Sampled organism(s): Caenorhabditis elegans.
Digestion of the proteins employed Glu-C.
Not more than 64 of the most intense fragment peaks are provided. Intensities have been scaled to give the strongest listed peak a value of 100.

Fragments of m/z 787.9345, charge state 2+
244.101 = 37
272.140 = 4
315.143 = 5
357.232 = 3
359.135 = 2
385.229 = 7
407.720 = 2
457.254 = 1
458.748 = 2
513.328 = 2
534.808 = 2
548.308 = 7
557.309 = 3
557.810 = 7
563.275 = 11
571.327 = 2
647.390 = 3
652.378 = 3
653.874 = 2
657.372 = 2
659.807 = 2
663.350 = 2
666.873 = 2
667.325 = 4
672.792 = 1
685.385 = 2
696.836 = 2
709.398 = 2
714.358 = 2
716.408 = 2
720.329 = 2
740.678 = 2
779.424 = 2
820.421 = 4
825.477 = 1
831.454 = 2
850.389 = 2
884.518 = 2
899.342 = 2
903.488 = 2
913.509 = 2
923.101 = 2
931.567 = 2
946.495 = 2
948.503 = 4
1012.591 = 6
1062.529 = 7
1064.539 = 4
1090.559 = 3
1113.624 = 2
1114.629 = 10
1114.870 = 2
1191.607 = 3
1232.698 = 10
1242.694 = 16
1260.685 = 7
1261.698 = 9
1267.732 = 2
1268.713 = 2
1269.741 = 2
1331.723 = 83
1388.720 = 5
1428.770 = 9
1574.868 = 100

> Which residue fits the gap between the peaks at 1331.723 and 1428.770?
Difference 97.047, in line with proline (P) (residue mass 97.053).

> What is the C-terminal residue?
Glutamine (Q)

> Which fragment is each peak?
563.275 = y5 | 1062.529 = y10 | 513.328 = b5 | 407.720 = b8++ +PGM[Oxidation] | 913.509 = b9 +V | 457.254 = b9++ | 1012.591 = b10 +V | 1113.624 = b11 +T | 557.309 = b11++ | 1260.685 = b12 +F | 1331.723 = b13 +A | 1428.770 = b14 +P | 548.308 = b11-H2O++ | 1242.694 = b12-H2O | 1267.732 = b13-CH4SO | 657.372 = b13-H2O++ | 1232.698 = a12 | 779.424 = prec-NH3++ | 1261.698 = b12 isotope

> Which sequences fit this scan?
* TGIIKPGM[Oxidation]VVTFAPQ 98%

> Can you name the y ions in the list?
y5 and y10.